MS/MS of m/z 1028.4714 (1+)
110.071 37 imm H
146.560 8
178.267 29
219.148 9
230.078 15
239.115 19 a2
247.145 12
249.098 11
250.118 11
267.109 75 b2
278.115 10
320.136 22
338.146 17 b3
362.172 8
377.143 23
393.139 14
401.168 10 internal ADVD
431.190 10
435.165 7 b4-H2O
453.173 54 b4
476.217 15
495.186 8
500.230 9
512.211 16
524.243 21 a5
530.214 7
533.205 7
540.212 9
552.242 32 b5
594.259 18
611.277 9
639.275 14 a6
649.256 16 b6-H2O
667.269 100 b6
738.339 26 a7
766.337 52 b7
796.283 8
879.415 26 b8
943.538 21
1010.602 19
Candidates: {"HEADVDVLM": "99%"}
Modifications: none
Monoisotopic mass: 1027.4644 Da
Precursor mass error: -0.3 ppm
Bond coverage: 7 of 8
From protein: Protein FAM199X (FAM199X, Q6PEV8)
Organism: Homo sapiens
Measured neutral mass: 1027.464 Da

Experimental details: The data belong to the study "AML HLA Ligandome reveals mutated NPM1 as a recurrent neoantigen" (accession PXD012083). Origin (species): Homo sapiens. Recorded for this sample: clinical group: acute myeloid leukemia; extract: HLA-bound peptides (immunoprecipitation). Enzyme: none (no digestion step). Fragmented by HCD.